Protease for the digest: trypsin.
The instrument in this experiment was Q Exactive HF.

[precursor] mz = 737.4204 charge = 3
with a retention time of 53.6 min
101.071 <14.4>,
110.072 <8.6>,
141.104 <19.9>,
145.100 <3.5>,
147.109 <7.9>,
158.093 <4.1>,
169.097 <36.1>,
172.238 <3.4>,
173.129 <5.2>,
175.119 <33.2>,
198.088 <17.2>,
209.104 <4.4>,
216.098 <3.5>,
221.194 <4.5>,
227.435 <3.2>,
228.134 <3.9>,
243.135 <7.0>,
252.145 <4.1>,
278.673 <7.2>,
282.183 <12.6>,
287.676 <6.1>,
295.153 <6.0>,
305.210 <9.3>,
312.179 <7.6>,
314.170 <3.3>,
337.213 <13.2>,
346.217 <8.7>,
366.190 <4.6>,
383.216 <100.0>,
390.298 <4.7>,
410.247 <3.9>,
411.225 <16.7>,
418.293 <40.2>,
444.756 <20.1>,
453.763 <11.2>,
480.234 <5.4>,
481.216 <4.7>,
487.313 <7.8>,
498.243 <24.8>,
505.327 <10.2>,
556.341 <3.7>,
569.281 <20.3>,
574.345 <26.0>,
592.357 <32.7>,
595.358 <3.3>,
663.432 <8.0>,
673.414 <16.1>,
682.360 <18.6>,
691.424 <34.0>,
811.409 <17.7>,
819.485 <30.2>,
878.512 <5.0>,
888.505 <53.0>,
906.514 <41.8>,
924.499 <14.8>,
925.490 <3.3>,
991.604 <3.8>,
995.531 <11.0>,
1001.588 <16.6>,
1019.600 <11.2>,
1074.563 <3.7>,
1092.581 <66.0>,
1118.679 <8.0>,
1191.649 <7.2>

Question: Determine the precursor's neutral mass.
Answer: 2209.239 Da [(m/z − 1.00728) × 3].

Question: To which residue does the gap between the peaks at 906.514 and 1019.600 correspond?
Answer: The observed gap, 113.086, agrees with the residue mass of leucine or isoleucine (L/I), 113.084.

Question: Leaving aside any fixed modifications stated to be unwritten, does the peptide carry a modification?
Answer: Yes, it carries an iTRAQ 8-plex tag on the N-terminus and deamidation on N15.

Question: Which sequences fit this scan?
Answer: [+304.2054]-ISSVQSIVPALEIAN[+0.9840]AHR, probability 0.99

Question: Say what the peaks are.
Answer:
383.216,y3
1092.581,y10
888.505,b6-H2O
906.514,b6
418.293,b1
169.097,internal PA
691.424,b4
175.119,y1
592.357,b3
819.485,b5
574.345,b3-H2O
498.243,y4
569.281,y5
141.104,internal PA-CO
682.360,y6
811.409,y7
198.088,internal QS-H2O
411.225,internal PALE
1001.588,b7-H2O
673.414,b4-H2O
924.499,y8
101.071,Q immonium
282.183,internal PAL
1019.600,b7
995.531,y9
505.327,b2
110.072,H immonium
1118.679,b8
663.432,a4
487.313,b2-H2O
312.179,y2
1191.649,y11
243.135,internal LE
295.153,y2-NH3
480.234,y4-H2O
481.216,y4-NH3
390.298,a1
366.190,y3-NH3
209.104,internal AH
158.093,y1-NH3
228.134,internal VQ
991.604,a7
1074.563,y10-H2O
216.098,internal QS
314.170,internal ALE

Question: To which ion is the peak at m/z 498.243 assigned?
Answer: The annotation at m/z 498.243 is y4, which stands for the last 4 residues (NAHR), charge 1+.

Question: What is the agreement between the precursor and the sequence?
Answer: The calculated m/z comes out at 737.4197, for an error of +0.9 ppm.

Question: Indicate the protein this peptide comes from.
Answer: 60 kDa heat shock protein, mitochondrial (HSPD1, A0A452DQM6), residues 251 to 268 (not unique: other genes encoding it, 1).

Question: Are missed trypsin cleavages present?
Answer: No missed sites.